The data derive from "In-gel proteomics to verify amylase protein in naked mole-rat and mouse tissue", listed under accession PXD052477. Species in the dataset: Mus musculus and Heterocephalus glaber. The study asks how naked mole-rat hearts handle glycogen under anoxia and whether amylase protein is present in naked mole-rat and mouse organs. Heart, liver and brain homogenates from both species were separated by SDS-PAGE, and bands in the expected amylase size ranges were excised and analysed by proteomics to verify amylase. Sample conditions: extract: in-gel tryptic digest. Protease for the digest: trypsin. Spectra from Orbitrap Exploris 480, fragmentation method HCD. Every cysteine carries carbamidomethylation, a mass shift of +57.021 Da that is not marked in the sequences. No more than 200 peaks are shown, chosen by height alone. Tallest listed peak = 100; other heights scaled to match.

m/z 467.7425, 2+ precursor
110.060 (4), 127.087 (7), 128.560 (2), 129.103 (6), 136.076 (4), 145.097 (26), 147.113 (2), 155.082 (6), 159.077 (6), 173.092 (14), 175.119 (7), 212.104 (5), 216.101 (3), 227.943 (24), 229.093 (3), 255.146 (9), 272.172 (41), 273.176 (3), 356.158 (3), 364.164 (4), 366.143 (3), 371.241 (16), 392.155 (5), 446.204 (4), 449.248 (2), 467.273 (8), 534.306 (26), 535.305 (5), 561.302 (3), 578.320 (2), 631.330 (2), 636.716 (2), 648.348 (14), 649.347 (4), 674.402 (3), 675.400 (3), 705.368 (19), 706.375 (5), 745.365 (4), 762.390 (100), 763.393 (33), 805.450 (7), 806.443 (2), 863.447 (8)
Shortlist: {"ATGGNYVPR": "very strong"}
Modified residues: none
Theoretical neutral mass: 933.4668 Da
Matched intensity: 78%
Cleavages seen: 7 of 8
Precursor neutral mass: 933.470 Da
Residues whose order the peaks leave open: A1-T2
Peak labels: 175.119 is y1; 272.172 is y2; 371.241 is y3; 534.306 is y4; 648.348 is y5; 705.368 is y6; 762.390 is y7; 173.092 is b2; 255.146 is y2-NH3; 745.365 is y7-NH3; 155.082 is b2-H2O; 212.104 is b3-H2O; 145.097 is a2; 159.077 is int. TG; 216.101 is int. TGG; 229.093 is int. GGN; 392.155 is int. GGNY; 136.076 is imm Y; 273.176 is y2 13C; 535.305 is y4 13C; 649.347 is y5 13C; 706.375 is y6 13C; 763.393 is y7 13C